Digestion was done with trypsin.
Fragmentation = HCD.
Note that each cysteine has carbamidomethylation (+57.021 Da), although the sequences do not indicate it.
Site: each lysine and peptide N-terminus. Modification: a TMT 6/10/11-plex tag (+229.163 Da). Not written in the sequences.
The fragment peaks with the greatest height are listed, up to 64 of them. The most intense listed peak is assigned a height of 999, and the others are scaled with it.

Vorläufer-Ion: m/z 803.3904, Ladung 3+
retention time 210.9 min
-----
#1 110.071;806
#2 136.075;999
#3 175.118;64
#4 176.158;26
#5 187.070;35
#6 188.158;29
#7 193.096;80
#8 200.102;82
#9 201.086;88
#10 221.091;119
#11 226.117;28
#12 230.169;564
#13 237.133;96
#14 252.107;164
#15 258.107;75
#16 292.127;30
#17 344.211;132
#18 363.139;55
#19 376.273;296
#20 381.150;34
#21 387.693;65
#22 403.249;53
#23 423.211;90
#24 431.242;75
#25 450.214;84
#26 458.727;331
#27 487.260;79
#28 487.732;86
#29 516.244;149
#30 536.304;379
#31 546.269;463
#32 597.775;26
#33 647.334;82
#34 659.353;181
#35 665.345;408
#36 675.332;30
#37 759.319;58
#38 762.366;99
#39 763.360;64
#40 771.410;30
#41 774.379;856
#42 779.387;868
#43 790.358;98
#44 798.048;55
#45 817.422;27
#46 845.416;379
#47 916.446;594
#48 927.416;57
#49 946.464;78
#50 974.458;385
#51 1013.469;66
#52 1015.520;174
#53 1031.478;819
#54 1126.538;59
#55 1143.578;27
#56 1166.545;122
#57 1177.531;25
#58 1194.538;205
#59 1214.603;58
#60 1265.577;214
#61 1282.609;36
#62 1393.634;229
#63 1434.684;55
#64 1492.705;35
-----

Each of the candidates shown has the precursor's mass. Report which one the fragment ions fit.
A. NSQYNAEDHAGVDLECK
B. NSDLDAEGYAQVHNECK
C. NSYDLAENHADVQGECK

The answer is B.

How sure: 99%
Labelled peaks:
376.273	y1+
536.304	y2+
665.345	y3+
779.387	y4+
916.446	y5+
458.727	y5++
1015.520	y6+
1143.578	y7+
1214.603	y8+
1434.684	y10+
344.211	b1+
431.242	b2+
546.269	b3+
659.353	b4+
774.379	b5+
845.416	b6+
974.458	b7+
1031.478	b8+
1194.538	b9+
1265.577	b10+
1393.634	b11+
1492.705	b12+
647.334	y3-H2O+
762.366	y4-NH3+
450.214	y5-NH3++
1126.538	y7-NH3+
1013.469	b8-H2O+
403.249	a2+
817.422	a6+
946.464	a7+
1166.545	a9+
187.070	internal DA
193.096	internal GY-CO
200.102	internal AQ
201.086	internal AE
221.091	internal GY
237.133	internal VH
252.107	internal HN
258.107	internal AEG
292.127	internal GYA
363.139	internal HNE-H2O
381.150	internal HNE
110.071	imm(H)
136.075	imm(Y)
230.169	whole tag